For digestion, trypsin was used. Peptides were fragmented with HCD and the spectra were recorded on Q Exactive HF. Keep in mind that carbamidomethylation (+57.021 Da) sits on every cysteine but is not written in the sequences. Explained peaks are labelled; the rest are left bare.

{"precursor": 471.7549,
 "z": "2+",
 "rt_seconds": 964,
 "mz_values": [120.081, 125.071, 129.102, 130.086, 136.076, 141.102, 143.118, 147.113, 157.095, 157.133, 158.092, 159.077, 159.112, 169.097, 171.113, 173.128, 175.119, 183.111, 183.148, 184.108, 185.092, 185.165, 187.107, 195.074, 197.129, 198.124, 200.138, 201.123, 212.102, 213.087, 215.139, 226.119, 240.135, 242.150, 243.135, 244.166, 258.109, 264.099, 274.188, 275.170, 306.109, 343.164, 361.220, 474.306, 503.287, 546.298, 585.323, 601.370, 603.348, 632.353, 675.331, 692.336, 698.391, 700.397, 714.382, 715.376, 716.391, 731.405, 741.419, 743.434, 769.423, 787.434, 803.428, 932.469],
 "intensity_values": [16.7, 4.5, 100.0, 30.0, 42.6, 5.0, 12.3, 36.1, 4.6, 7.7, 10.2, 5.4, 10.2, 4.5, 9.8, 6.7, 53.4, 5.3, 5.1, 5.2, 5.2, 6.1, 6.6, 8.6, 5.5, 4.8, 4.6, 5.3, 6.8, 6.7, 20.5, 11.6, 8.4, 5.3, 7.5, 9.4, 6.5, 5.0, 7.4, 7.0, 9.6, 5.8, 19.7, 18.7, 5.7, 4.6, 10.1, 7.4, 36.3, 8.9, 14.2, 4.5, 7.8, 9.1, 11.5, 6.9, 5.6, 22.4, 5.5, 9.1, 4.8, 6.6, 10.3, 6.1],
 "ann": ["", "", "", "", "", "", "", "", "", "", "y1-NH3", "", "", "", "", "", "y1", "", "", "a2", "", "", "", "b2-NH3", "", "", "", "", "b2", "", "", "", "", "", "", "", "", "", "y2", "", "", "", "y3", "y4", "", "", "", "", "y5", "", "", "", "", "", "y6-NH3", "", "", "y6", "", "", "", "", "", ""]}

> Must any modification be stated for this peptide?
No modifications to list.

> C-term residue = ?
Arginine, R.

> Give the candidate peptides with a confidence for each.
NPQELSVR
Estimated confidence: 99%